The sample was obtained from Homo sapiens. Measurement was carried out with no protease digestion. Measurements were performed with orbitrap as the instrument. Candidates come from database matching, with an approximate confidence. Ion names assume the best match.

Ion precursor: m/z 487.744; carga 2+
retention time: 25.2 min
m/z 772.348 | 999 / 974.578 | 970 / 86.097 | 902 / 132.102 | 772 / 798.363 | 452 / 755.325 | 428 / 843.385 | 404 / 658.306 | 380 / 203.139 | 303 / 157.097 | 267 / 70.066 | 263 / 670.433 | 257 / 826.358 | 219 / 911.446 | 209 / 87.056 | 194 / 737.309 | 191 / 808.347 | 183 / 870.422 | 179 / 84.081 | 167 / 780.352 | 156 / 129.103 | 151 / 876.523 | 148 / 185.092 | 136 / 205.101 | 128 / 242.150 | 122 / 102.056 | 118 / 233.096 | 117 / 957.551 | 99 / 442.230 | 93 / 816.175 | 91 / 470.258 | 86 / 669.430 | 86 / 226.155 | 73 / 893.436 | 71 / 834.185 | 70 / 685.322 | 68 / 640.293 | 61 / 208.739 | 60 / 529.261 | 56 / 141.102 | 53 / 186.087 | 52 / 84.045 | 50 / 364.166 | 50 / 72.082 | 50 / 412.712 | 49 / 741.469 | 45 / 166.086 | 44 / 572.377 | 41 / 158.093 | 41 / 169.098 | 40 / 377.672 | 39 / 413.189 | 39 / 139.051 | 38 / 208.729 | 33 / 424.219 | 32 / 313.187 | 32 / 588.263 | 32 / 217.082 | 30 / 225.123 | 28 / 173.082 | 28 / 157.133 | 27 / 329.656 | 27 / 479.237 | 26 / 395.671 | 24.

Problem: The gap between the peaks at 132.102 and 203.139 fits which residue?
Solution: Measured gap 71.037 versus residue mass 71.037: a match to alanine (A).

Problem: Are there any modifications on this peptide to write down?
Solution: None.

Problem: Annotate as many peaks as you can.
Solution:
- imm. P, 70.066
- imm. E-H2O, 84.045
- imm. K-NH3, 84.081
- imm. L/I, 86.097
- imm. N, 87.056
- imm. E, 102.056
- y1+, 132.102
- a2+, 157.097
- NA-CO internal, 158.093
- b2+, 185.092
- NA internal, 186.087
- y2+, 203.139
- ES internal, 217.082
- PK internal, 226.155
- b3+, 313.187
- b6++, 329.656
- b7-H2O++, 377.672
- b8-H2O++, 413.189
- b4-H2O+, 424.219
- b4+, 442.230
- b5+, 529.261
- b6-H2O+, 640.293
- b6+, 658.306
- b7-NH3+, 755.325
- b7+, 772.348
- b8-NH3+, 826.358
- b8+, 843.385
- y8-NH3+, 870.422

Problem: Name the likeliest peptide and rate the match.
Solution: SPKESENAL 0.99

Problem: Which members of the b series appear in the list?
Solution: b2, b3, b4, b5, b6, b7 and b8.

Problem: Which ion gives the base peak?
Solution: At m/z 772.348 the ion is b7+, which denotes the first 7 residues (SPKESEN), charge 1+.